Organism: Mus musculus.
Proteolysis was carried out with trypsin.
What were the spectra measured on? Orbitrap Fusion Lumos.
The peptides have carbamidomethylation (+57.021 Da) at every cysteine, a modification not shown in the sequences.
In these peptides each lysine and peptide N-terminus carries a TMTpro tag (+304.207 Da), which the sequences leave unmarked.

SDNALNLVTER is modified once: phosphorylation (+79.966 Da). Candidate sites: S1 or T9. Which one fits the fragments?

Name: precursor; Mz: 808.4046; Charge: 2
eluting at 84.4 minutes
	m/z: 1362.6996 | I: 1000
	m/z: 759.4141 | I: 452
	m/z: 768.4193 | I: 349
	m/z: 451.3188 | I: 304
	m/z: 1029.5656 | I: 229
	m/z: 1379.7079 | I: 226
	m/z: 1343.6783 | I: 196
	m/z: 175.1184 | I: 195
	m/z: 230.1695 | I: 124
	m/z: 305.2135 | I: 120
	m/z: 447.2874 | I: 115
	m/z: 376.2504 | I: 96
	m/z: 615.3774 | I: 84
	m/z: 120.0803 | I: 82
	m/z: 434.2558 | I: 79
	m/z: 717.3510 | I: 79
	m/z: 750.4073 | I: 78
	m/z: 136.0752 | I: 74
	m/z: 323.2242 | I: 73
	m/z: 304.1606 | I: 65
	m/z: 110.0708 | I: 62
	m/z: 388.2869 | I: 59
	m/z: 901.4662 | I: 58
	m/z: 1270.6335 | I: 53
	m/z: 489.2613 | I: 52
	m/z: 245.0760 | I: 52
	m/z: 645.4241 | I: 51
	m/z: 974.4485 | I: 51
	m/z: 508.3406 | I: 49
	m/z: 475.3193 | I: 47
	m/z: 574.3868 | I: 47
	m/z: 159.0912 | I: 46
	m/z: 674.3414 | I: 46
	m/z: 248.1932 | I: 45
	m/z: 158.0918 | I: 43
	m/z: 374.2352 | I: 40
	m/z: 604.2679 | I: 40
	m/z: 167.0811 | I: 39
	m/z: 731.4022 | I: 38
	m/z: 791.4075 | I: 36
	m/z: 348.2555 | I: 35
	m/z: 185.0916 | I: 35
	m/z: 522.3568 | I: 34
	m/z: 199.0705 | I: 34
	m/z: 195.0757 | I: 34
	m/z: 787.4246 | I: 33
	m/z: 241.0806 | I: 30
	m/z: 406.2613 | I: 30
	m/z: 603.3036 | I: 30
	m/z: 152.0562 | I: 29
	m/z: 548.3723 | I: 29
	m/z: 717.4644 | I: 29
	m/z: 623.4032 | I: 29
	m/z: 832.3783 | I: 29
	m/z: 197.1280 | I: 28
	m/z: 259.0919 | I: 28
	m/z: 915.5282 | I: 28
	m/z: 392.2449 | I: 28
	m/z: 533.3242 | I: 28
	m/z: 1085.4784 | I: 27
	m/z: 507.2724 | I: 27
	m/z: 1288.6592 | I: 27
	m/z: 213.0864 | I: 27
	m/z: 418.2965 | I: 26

The answer is S1, corresponding to S[Phospho]DNALNLVTER. The assignment to S1 agrees with y6 at 731.4022, y8 at 915.5282 and y9 at 1029.5656, while the assignment to T9 does not.

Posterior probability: 99%
Fragment matches: 158.0918 y1-NH3, 175.1184 y1, 304.1606 y2, 305.2135 intact tag, 489.2613 b2-H3PO4, 603.3036 b3-H3PO4, 674.3414 b4-H3PO4, 731.4022 y6, 759.4141 precursor-H3PO4 2+, 787.4246 b5-H3PO4, 901.4662 b6-H3PO4, 915.5282 y8, 1029.5656 y9